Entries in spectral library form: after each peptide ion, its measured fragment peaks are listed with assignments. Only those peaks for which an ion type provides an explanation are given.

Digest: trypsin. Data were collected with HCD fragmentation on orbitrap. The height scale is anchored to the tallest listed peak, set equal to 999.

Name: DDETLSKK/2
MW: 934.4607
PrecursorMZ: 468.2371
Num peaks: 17
102.055 297 immonium E
129.103 999 y1-H2O
130.087 226 y1-NH3
147.113 357 y1
203.067 478 a2
231.062 490 b2
275.209 187 y2
344.206 76 y6-H2O 2+
360.106 106 b3
362.241 338 y3
410.726 59 y7 2+
443.143 80 b4-H2O
461.153 51 b4
475.330 180 y4
576.374 370 y5
687.407 90 y6-H2O
705.418 217 y6
Assignment confidence: 99%

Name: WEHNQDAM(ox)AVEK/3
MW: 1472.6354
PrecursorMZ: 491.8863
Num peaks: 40
101.071 128 immonium Q
102.055 141 immonium E
110.072 481 immonium H
129.103 598 y1-H2O
130.087 381 y1-NH3
143.118 110 internal AV-CO
147.113 608 y1
159.092 999 immonium W
171.113 90 internal AV
187.072 65 internal DA
219.081 141 internal AM(ox)
249.099 146 internal EH-H2O
252.111 70 internal HN
258.146 497 y2-H2O
267.110 239 internal EH
275.606 69 b4-NH3 2+
276.157 461 y2
284.120 114 b4 2+
290.117 65 internal AM(ox)A
318.149 95 internal M(ox)AV
339.637 89 b5-NH3 2+
363.143 73 internal EHN-H2O
375.225 203 y3
381.152 69 internal EHN
397.151 198 b6-NH3 2+
405.663 102 b6 2+
446.263 307 y4
453.190 136 b3
495.196 95 internal HNQD
529.300 152 y5-CH4SO
567.234 127 b4
593.299 158 y5
600.339 87 y6-CH4SO
664.338 96 y6
678.264 73 b5-NH3
715.368 89 y7-CH4SO
793.292 175 b6-NH3
810.319 73 b6
864.331 113 b7-NH3
881.356 76 b7
Assignment confidence: 99%